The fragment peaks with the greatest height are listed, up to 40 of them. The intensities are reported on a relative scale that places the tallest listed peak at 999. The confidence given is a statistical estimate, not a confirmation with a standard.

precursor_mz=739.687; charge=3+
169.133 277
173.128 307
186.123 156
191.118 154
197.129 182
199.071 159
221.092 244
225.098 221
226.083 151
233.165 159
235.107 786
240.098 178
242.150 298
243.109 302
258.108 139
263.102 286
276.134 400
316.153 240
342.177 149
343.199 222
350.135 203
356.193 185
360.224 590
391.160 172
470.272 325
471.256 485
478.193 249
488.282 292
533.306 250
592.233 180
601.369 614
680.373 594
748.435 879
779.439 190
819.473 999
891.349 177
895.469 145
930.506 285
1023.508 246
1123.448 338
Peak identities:
- y3, 360.224
- y4, 488.282
- y5, 601.369
- y6, 748.435
- y7, 819.473
- b2, 221.092
- b3, 350.135
- b4, 478.193
- b5, 592.233
- b10, 1123.448
- y3-NH3, 343.199
- y4-H2O, 470.272
- y4-NH3, 471.256
- y8-NH3, 930.506
- b8-H2O, 891.349
- int. DF-CO, 235.107
- int. EQ-H2O, 240.098
- int. LQ, 242.150
- int. QN, 243.109
- int. EQ, 258.108
- int. DF, 263.102
- int. FQ, 276.134
- int. TVD, 316.153
- int. QNV, 342.177
- int. LQN, 356.193
- int. DFQ, 391.160
Peptide call: YGEQNSETVDFQAFLQNVK - secure
Modifications: none
Chemical formula: C98H145N25O34
Intensity explained: 74%
Cleavages seen: 10 of 18
Protein match: Threonine--tRNA ligase (thrS, A0A0B6AR13)
Order not fixed by the main ion series: Y1-G2, S6-D10, F11-Q12, N17-K19

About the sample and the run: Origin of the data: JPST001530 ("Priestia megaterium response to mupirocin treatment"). Sample from Priestia megaterium NBRC 15308 = ATCC 14581. Recorded for this sample: strain: NBRC 15308 (ATCC 14581). Proteins were digested with trypsin. Instrument = Q Exactive.